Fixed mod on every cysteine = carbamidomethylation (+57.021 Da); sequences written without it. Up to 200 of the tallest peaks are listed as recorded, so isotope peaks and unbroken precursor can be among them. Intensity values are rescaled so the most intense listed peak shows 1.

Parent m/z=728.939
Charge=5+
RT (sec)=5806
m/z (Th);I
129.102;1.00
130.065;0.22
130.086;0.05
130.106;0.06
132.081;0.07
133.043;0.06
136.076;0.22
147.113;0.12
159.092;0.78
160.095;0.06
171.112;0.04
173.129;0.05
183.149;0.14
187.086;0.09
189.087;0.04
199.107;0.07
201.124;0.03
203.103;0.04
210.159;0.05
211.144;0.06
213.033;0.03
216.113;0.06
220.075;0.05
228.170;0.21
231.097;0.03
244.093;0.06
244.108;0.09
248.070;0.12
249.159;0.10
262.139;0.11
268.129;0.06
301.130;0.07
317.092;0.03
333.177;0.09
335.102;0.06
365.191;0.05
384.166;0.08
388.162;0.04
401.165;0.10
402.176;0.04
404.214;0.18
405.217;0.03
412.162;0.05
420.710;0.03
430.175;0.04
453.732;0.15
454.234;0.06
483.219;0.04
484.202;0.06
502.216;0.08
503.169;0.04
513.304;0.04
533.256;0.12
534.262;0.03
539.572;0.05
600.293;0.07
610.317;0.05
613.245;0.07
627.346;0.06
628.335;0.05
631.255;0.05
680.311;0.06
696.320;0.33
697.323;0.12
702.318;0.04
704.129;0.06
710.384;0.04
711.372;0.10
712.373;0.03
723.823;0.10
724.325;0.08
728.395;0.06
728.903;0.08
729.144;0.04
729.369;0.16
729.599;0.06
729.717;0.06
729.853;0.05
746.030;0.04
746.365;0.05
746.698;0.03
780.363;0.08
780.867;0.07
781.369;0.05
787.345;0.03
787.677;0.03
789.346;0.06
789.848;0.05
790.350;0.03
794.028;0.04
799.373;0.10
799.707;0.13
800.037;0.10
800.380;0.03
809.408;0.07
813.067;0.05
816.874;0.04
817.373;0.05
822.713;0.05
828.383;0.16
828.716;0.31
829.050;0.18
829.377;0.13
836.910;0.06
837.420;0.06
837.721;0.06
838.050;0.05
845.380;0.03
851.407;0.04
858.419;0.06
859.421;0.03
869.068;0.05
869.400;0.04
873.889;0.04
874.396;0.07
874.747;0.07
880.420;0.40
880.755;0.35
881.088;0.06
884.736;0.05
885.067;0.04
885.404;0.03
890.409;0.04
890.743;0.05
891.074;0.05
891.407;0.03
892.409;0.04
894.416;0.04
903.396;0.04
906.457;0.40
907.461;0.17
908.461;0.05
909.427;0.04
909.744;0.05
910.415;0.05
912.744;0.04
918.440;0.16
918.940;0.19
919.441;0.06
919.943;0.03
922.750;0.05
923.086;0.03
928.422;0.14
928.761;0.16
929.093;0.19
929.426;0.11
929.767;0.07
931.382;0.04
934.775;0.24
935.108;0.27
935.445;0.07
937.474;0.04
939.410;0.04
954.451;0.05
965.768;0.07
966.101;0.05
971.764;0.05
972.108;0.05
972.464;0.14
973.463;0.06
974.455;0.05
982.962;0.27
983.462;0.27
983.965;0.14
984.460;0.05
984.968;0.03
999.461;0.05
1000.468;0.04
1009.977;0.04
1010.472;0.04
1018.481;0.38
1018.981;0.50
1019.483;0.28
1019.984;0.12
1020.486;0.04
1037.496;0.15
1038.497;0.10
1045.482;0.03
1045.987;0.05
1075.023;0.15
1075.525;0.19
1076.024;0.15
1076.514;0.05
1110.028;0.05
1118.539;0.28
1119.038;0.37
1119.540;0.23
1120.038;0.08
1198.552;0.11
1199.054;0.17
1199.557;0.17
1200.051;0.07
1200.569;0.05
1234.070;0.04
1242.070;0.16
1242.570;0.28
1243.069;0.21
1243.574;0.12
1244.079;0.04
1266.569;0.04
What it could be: {"KVPTSN[Deamidated]TEGGWSCSLAEYIRHNDMPIYEAADK": 0.85, "another sequence or form": 0.15}
Modifications: deamidation on N6
Matched intensity: 71%
Order not fixed by the main ion series: K1-V2, P3-S5, N22-D23
Matched peaks:
147.113 → y1
262.139 → y2
333.177 → y3
404.214 → y4
533.256 → y5
696.320 → y6
809.408 → y7
906.457 → y8
453.732 → y8++
1037.496 → y9
1266.569 → y11
702.318 → y12++
780.363 → y13++
836.910 → y14++
918.440 → y15++
982.962 → y16++
1018.481 → y17++
1075.023 → y18++
1118.539 → y19++
746.030 → y19+++
1198.552 → y20++
799.373 → y20+++
1242.070 → y21++
828.383 → y21+++
890.409 → y22+++
928.422 → y24+++
228.170 → b2
513.304 → b5
628.335 → b6
365.191 → b7++
858.419 → b8
972.464 → b10
903.396 → b17++
129.102 → y1-H2O
130.086 → y1-NH3
1009.977 → y17-NH3++
1110.028 → y19-NH3++
210.159 → b2-H2O
211.144 → b2-NH3
610.317 → b6-H2O
711.372 → b7-H2O
420.710 → b8-H2O++
954.451 → b10-H2O
171.112 → int(PT-CO)
173.129 → int(SL-CO)
189.087 → int(TS)
199.107 → int(PT)
201.124 → int(SL)
203.103 → int(TE-CO)
216.113 → int(GW-CO)
220.075 → int(SC-CO)
231.097 → int(TE)
244.093 → int(EGG)
244.108 → int(GW)
248.070 → int(SC)
301.130 → int(GGW)
317.092 → int(SCS-H2O)
335.102 → int(SCS)
388.162 → int(GGWS)
401.165 → int(PTSN[Deamidated])
430.175 → int(EGGW)
502.216 → int(PTSN[Deamidated]T)
631.255 → int(PTSN[Deamidated]TE)
133.043 → Imm-C(cam)
136.076 → Imm-Y
159.092 → Imm-W
130.106 → y1-H2O 13C
160.095 → Imm-W 13C
405.217 → y4 13C
454.234 → y8++ 13C
534.262 → y5 13C
697.323 → y6 13C
712.373 → b7-H2O 13C
746.365 → y19+++ 13C
746.698 → y19+++ 13C2
780.867 → y13++ 13C
781.369 → y13++ 13C2
799.707 → y20+++ 13C
800.037 → y20+++ 13C2
828.716 → y21+++ 13C
829.050 → y21+++ 13C2
829.377 → y21+++ 13C3
859.421 → b8 13C
890.743 → y22+++ 13C
891.074 → y22+++ 13C2
891.407 → y22+++ 13C3
907.461 → y8 13C
908.461 → y8 13C2
918.940 → y15++ 13C
919.441 → y15++ 13C2
919.943 → y15++ 13C3
928.761 → y24+++ 13C
929.093 → y24+++ 13C2
929.426 → y24+++ 13C3
973.463 → b10 13C
983.462 → y16++ 13C
983.965 → y16++ 13C2
984.460 → y16++ 13C3
1010.472 → y17-NH3++ 13C
1018.981 → y17++ 13C
1019.483 → y17++ 13C2
1019.984 → y17++ 13C3
1038.497 → y9 13C
1075.525 → y18++ 13C
1076.024 → y18++ 13C2
1119.038 → y19++ 13C
1119.540 → y19++ 13C2
1120.038 → y19++ 13C3
1199.054 → y20++ 13C
1199.557 → y20++ 13C2
1200.051 → y20++ 13C3
1242.570 → y21++ 13C
1243.069 → y21++ 13C2
1243.574 → y21++ 13C3

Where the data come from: The sample was digested using trypsin. Spectra were recorded on Orbitrap Exploris 480 using HCD fragmentation.